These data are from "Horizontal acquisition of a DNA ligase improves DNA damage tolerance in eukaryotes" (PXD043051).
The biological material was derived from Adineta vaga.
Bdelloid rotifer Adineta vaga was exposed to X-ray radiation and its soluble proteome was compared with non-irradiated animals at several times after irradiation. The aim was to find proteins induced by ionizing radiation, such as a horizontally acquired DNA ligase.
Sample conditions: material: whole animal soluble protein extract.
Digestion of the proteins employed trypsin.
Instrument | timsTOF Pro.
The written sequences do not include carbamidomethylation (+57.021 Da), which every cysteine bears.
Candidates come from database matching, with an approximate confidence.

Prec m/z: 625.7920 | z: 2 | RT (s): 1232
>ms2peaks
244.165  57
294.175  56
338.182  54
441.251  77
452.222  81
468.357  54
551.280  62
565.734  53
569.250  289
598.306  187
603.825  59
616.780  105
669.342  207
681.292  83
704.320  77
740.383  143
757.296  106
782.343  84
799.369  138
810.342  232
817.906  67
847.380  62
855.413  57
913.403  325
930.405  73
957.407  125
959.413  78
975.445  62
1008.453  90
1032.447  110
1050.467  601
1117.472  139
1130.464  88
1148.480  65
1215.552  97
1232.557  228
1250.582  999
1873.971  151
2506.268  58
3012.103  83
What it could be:
  LSHNNDEFFK, 99%
Modifications: none | Intensity explained: 57% | Backbone bonds with an ion: 7 of 9 | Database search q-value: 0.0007 | Precursor neutral mass: 1249.569 Da | Residues the ladder does not order: N5-D6, F9-K10
Ion assignments: 441.251 = y3 | 799.369 = y6 | 913.403 = y7 | 1050.467 = y8 | 569.250 = y9²⁺ | 338.182 = b3 | 452.222 = b4 | 681.292 = b6 | 810.342 = b7 | 957.407 = b8 | 782.343 = y6-NH3 | 1032.447 = y8-H2O | 616.780 = prec-H2O²⁺ | 1250.582 = prec